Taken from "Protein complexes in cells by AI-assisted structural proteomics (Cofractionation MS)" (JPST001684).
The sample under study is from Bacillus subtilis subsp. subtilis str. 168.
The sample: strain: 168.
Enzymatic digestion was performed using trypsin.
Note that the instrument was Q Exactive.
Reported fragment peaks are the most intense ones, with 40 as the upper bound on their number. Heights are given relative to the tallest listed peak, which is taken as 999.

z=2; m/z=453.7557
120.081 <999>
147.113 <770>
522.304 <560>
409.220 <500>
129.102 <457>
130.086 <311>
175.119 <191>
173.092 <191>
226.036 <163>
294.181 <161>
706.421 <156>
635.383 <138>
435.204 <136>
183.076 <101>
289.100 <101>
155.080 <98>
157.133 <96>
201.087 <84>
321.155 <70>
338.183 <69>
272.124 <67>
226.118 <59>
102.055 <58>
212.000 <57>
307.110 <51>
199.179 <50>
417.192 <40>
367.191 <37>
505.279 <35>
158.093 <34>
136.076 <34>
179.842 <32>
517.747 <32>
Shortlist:
1. EAALIAYR: 80%
2. AEAIIAYR: 15%
The evidence is split between these peptides.
Precursor neutral mass: 905.497 Da
Ion assignments (top candidate):
| m/z | ion |
|---|---|
| 175.119 | y(1) |
| 338.183 | y(2) |
| 409.220 | y(3) |
| 522.304 | y(4) |
| 635.383 | y(5) |
| 706.421 | y(6) |
| 201.087 | b(2) |
| 272.124 | b(3) |
| 158.093 | y(1)-NH3 |
| 321.155 | y(2)-NH3 |
| 505.279 | y(4)-NH3 |
| 183.076 | b(2)-H2O |
| 102.055 | a(1) |
| 173.092 | a(2) |
| 136.076 | Imm-Y |